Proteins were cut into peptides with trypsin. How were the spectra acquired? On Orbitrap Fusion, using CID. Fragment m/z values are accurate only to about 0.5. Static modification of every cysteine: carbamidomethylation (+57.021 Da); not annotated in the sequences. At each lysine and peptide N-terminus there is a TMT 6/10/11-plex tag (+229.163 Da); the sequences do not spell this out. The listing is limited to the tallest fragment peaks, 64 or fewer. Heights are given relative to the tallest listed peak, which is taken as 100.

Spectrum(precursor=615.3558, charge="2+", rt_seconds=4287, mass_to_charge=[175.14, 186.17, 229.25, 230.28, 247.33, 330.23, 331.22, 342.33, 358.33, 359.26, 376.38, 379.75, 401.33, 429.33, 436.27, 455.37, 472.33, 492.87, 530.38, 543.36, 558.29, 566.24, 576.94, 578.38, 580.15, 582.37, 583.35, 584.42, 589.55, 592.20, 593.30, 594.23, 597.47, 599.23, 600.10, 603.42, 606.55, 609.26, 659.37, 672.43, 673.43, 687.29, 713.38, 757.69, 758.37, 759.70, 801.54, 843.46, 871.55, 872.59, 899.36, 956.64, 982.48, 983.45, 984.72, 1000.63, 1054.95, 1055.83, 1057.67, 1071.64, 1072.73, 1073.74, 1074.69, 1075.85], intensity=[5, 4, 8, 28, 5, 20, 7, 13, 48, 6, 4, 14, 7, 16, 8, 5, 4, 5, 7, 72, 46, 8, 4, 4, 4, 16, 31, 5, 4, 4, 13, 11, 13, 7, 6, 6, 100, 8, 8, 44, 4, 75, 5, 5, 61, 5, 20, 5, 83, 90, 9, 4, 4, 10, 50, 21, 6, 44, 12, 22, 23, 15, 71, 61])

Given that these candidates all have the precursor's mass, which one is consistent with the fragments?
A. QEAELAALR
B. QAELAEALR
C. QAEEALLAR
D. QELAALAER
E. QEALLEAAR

Choose C, QAEEALLAR. A count of matched b and y ions gives 11 for A, 12 for B, 16 for C, 6 for D and 8 for E.

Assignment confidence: 0.99
Peak assignments: 175.14 -> y1, 472.33 -> y4, 543.36 -> y5, 672.43 -> y6, 801.54 -> y7, 872.59 -> y8, 358.33 -> b1, 429.33 -> b2, 558.29 -> b3, 687.29 -> b4, 758.37 -> b5, 871.55 -> b6, 984.72 -> b7, 1055.83 -> b8, 229.25 -> y2-NH3, 342.33 -> y3-NH3, 455.37 -> y4-NH3, 330.23 -> a1, 530.38 -> a3, 659.37 -> a4, 843.46 -> a6, 956.64 -> a7, 606.55 -> prec-H2O++, 673.43 -> y6 13C